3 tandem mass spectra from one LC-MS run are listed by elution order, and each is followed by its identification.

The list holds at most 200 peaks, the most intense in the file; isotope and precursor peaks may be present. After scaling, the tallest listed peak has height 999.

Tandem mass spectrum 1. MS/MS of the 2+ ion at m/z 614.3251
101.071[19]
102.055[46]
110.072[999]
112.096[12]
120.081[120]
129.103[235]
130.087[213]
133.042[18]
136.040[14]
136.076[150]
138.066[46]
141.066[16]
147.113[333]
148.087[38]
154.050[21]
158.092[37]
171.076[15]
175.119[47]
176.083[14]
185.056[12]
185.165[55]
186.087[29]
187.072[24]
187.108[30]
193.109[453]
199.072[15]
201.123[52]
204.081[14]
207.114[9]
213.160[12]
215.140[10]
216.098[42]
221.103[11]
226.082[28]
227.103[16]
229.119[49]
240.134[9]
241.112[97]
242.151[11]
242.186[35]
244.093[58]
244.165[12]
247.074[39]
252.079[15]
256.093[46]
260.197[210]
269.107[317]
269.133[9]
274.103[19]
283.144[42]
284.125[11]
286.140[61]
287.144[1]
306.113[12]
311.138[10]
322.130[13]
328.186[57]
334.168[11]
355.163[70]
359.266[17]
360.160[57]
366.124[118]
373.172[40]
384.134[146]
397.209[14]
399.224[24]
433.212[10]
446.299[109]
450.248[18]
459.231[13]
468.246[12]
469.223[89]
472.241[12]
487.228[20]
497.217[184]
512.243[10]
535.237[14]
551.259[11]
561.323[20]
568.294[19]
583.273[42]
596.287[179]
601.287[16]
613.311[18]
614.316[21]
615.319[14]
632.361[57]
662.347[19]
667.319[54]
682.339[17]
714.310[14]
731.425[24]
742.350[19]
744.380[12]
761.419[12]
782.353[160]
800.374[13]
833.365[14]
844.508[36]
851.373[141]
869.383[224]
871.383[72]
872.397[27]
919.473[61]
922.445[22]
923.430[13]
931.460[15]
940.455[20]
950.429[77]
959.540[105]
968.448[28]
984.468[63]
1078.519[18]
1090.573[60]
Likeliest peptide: HM[Oxidation]DIVADAVIK (0.90)
Assigned peaks:
- 110.072: imm(H)
- 147.113: y1
- 129.103: y1-H2O
- 869.383: b8
- 130.087: y1-NH3
- 260.197: y2
- 851.373: b8-H2O
- 286.140: int(VAD)
- 1090.573: y10
- 328.186: int(DIV)
- 242.186: y2-H2O
- 968.448: b9
- 399.224: int(DIVA)
- 940.455: a9
- 359.266: y3
- 221.103: b2-CH4SO
- 287.144: int(VAD) M+1

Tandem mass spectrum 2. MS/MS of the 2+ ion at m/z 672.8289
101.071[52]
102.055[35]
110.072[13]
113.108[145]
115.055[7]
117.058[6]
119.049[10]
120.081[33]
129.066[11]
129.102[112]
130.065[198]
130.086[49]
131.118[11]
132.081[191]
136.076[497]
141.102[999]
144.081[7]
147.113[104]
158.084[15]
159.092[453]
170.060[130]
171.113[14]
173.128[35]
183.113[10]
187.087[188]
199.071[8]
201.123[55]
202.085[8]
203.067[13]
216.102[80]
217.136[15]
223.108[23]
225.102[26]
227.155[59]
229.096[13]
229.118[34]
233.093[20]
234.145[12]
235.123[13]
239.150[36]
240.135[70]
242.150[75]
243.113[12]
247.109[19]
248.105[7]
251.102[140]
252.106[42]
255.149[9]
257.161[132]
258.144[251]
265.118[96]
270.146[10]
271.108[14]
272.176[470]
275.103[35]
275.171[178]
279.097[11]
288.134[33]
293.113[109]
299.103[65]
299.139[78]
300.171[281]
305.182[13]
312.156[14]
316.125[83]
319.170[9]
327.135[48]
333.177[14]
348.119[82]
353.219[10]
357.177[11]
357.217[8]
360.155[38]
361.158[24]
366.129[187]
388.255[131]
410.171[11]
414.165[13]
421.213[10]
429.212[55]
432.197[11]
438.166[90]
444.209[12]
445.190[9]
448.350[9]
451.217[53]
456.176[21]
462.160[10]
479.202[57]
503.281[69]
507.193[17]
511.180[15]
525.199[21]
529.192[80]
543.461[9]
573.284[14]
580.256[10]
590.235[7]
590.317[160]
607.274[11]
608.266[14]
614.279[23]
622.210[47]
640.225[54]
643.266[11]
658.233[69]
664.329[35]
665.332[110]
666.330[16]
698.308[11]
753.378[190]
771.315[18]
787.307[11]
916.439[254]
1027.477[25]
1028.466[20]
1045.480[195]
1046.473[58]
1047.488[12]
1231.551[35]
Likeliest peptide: IWEYYSDIQK (0.99)
Assigned peaks:
- 136.076: imm(Y)
- 272.176: a2
- 159.092: imm(W)
- 300.171: b2
- 916.439: y7
- 258.144: y2-NH3
- 1045.480: y8
- 753.378: y6
- 366.129: int(YSD)
- 275.171: y2
- 590.317: y5
- 251.102: int(YS)
- 257.161: y2-H2O
- 388.255: y3
- 129.102: y1-H2O
- 293.113: int(EY)
- 147.113: y1
- 265.118: int(EY-CO)
- 438.166: int(EYY-H2O)
- 348.119: int(YSD-H2O)
- 529.192: int(YYSD)
- 299.139: int(YY-CO)
- 242.150: int(IQ)
- 503.281: y4
- 201.123: int(DI-CO)
- 429.212: b3
- 101.071: imm(Q)
- 130.086: y1-NH3
- 327.135: int(YY)
- 252.106: int(YS) M+1
- 1231.551: y9
- 275.103: int(EY-H2O)
- 102.055: imm(E)
- 229.118: int(DI)
- 1027.477: y8-H2O
- 223.108: int(YS-CO)
- 456.176: int(EYY)
- 233.093: int(YS-H2O)
- 1028.466: y8-NH3
- 573.284: y5-NH3
- 414.165: int(YYS)
- 203.067: int(SD)
- 444.209: int(SDIQ)
- 357.177: int(DIQ)
- 607.274: y9-H2O++

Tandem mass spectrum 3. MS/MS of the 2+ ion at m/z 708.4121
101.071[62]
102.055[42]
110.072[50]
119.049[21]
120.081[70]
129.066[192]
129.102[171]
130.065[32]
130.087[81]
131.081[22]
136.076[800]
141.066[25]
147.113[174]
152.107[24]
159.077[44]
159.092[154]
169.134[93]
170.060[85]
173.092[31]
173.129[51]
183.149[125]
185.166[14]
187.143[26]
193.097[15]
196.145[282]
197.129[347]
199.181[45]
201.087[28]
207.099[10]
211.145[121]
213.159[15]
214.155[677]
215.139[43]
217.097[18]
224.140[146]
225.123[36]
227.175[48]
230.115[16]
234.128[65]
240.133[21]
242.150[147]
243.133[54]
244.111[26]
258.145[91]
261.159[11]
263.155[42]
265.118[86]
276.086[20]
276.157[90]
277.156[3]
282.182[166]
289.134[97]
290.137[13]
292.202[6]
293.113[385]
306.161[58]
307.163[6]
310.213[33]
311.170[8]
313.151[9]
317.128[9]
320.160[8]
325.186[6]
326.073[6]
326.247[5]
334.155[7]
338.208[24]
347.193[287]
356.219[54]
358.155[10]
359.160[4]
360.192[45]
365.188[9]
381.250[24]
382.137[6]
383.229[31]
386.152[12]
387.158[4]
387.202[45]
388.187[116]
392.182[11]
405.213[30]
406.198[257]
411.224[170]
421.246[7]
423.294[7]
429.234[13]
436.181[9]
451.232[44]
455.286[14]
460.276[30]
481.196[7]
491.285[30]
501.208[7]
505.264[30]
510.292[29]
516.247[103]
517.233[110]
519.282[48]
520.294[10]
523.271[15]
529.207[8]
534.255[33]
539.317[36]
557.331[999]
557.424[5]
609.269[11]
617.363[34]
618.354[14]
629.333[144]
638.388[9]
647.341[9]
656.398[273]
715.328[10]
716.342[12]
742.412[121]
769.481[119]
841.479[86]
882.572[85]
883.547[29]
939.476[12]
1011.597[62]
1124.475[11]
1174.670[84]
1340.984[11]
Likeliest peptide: QIYELIVPIAEK (0.99)
Assigned peaks:
- 557.331: y5
- 136.076: imm(Y)
- 214.155: a2
- 293.113: int(YE)
- 197.129: int(VP)
- 347.193: y3
- 656.398: y6
- 406.198: int(IYE)
- 147.113: y1
- 129.102: y1-H2O
- 411.224: int(PIAE)
- 282.182: int(PIA)
- 242.150: b2
- 224.140: b2-H2O
- 629.333: b5-H2O
- 183.149: int(PI-CO)
- 742.412: b6-H2O
- 211.145: int(PI)
- 769.481: y7
- 388.187: b3-NH3
- 517.233: b4-NH3
- 516.247: b4-H2O
- 169.134: int(VP-CO)
- 258.145: y2-H2O
- 276.157: y2
- 265.118: int(YE-CO)
- 841.479: b7-H2O
- 882.572: y8
- 1174.670: y10
- 130.087: y1-NH3
- 101.071: a1
- 1011.597: y9
- 243.133: int(EL)
- 356.219: int(ELI)
- 519.282: int(IYEL)
- 227.175: int(LI)
- 199.181: int(LI-CO)
- 387.202: b3-H2O
- 215.139: int(EL-CO)
- 102.055: imm(E)
- 225.123: b2-NH3
- 539.317: y5-H2O
- 310.213: int(IVP)
- 534.255: b4
- 173.092: int(AE-CO)
- 460.276: y4
- 405.213: b3
- 201.087: int(AE)
- 338.208: int(ELI-H2O)
- 381.250: int(VPIA)
- 213.159: int(IV)
- 185.166: int(IV-CO)
- 455.286: int(ELIV)
- 638.388: y6-H2O
- 647.341: b5
- 423.294: int(LIVP)
- 277.156: int(IY)

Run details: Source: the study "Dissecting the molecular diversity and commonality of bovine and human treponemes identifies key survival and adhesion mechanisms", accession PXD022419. Recorded for this sample: organism: Treponema pedis; material: cell pellet. The proteins had been digested by trypsin. Source instrument: Q Exactive.